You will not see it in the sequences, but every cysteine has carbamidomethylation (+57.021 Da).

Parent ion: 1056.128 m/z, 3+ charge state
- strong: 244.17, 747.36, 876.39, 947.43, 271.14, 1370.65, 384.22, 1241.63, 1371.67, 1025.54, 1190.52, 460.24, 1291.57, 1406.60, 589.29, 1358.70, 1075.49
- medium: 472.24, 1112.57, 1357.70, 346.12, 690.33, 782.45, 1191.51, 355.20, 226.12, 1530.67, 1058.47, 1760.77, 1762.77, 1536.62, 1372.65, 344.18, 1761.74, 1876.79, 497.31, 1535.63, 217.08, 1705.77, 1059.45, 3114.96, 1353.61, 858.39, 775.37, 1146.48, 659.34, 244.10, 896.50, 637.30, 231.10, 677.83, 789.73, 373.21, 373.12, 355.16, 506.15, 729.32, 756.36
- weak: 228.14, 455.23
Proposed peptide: [Carbamyl]-VQILERNESEECTEDTDQAEGTESEPK
Probability: 0.99
Mods: carbamylation on the N-terminus; Bond coverage: 23 of 26; Protein match: Zinc finger and BTB domain-containing protein 20 (ZBTB20, Q9HC78); Position in protein: 345-371
Identified fragments: 217.08 -> int. ES, 231.10 -> int. TE, 244.17 -> y2, 271.14 -> b2, 346.12 -> int. ESE, 355.20 -> y3-H2O, 373.21 -> y3, 384.22 -> b3, 460.24 -> y4, 497.31 -> b4, 506.15 -> int. SEEC, 589.29 -> y5, 690.33 -> y6, 747.36 -> y7, 782.45 -> b6, 858.39 -> y8-H2O, 876.39 -> y8, 896.50 -> b7, 947.43 -> y9, 1025.54 -> b8, 1058.47 -> y10-NH3, 1075.49 -> y10, 1112.57 -> b9, 1190.52 -> y11, 1241.63 -> b10, 1291.57 -> y12, 1353.61 -> b11-NH3, 1370.65 -> b11, 1406.60 -> y13, 1530.67 -> b12, 1535.63 -> y14, 1760.77 -> b14

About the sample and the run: Derived from Homo sapiens. Enzyme: trypsin. Ion dissociation was performed by HCD.